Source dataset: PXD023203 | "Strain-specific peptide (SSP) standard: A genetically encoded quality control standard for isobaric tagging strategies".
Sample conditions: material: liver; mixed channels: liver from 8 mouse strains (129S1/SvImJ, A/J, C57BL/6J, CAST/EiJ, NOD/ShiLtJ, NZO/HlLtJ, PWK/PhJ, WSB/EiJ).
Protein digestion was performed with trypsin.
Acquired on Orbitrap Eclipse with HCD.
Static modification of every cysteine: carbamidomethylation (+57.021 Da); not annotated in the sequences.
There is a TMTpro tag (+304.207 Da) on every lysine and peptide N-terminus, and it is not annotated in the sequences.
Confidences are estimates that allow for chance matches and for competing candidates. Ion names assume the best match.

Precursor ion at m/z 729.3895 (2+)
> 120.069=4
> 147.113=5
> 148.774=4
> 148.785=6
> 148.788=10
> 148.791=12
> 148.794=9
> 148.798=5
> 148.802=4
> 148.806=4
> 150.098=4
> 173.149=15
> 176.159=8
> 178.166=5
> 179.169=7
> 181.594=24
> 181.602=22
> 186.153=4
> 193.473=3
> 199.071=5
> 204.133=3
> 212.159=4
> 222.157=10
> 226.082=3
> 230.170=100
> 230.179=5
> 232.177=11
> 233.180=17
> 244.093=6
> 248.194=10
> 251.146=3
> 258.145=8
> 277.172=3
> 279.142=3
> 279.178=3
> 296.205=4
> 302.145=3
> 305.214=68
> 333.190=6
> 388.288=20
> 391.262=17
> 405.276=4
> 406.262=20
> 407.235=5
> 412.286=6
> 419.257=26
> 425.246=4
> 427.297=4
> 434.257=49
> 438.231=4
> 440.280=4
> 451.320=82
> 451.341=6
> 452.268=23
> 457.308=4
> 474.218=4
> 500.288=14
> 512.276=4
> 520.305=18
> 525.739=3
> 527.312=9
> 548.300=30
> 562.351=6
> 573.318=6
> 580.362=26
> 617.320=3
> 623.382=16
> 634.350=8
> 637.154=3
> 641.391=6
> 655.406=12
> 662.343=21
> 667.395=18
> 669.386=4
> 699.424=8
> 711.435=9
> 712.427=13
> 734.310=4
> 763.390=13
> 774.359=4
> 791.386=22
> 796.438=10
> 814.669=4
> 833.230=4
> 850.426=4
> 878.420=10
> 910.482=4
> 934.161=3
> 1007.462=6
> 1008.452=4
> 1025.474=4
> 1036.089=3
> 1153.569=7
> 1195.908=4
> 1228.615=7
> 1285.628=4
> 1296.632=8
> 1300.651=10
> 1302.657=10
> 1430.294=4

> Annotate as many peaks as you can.
451.320 → y1 +K
580.362 → y2 +E
667.395 → y3 +S
796.438 → y4 +E
910.482 → y5 +N
419.257 → b1 +N
548.300 → b2 +E
662.343 → b3 +N
791.386 → b4 +E
878.420 → b5 +S
1007.462 → b6 +E
562.351 → y2-H2O
774.359 → b4-NH3
391.262 → a1
520.305 → a2
634.350 → a3
763.390 → a4
850.426 → a5
305.214 → cleaved tag

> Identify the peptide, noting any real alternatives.
* NENESEK (prob. 99%)